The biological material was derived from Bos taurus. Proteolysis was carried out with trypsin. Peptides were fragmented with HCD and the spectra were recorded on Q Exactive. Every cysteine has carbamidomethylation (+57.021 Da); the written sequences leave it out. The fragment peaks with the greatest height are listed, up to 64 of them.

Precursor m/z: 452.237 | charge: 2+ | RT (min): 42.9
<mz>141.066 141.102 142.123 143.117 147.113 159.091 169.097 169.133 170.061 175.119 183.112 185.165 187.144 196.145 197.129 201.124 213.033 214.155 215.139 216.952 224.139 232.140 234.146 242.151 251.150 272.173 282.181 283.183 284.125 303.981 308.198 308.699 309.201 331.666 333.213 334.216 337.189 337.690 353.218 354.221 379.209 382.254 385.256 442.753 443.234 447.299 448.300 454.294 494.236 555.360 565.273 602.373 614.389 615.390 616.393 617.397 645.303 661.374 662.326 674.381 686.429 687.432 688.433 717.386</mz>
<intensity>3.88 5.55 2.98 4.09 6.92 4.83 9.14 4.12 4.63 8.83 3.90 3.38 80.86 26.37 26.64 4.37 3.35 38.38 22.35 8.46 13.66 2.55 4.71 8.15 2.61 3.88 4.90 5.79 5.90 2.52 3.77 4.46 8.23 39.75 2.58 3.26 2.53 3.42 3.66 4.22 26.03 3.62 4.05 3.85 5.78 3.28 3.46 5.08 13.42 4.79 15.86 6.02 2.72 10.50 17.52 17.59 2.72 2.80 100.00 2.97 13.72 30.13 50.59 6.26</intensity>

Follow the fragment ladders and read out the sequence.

In neutral form, the 2+ precursor at m/z 452.237 has a mass of 902.459 Da.

y ladder as read from the C-terminus, with water plus a proton (19.018) as the base:
y1 175.119: +156.101 = R
y2 232.140: +57.021 = G
y3 379.209: +147.069 = F
y4 494.236: +115.027 = D
y5 565.273: +71.037 = A
y6 662.326: +97.053 = P
Subtract the last y ion from the whole peptide (MH+): 241.14 = possibly L/I + Q

Partial sequence: [241.14]PADFGR.

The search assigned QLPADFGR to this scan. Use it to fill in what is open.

Gap 241.14 -> QL (241.143)
Whole peptide: calculated 902.461 Da, measured 902.459.

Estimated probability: 0.99
Fragment assignments:
m/z 175.119: y_1
m/z 214.155: a_2
m/z 224.139: b_2-H2O
m/z 232.140: y_2
m/z 242.151: b_2
m/z 282.181: internal LPA
m/z 284.125: internal PAD
m/z 331.666: y_6^2+
m/z 379.209: y_3
m/z 443.234: prec-H2O^2+
m/z 494.236: y_4
m/z 565.273: y_5
m/z 645.303: y_6-NH3
m/z 662.326: y_6